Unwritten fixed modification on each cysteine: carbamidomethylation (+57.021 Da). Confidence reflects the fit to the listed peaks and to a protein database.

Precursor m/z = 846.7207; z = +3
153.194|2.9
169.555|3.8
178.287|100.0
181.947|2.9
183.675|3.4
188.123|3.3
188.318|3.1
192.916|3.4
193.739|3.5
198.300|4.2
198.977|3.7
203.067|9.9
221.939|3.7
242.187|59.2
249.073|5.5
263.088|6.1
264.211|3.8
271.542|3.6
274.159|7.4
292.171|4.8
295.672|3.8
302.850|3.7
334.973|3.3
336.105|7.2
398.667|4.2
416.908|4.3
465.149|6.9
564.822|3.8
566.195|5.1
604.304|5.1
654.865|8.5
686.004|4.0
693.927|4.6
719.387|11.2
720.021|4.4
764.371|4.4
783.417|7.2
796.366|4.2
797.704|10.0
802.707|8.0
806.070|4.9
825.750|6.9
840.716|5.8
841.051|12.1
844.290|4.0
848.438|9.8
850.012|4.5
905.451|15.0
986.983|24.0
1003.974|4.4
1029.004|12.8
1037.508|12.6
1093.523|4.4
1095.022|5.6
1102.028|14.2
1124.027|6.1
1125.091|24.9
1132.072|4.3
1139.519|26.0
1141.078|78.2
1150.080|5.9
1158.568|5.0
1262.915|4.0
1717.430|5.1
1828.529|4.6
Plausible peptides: no peptide assigned
Neutral mass: 2537.140 Da

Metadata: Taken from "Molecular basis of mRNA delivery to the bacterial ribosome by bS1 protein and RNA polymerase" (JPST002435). Sample origin: Escherichia coli. Experimental condition: fraction: peptide SEC fraction 8. Proteolysis: trypsin. The measurements used Orbitrap Fusion Lumos as the mass spectrometer and HCD for fragmentation.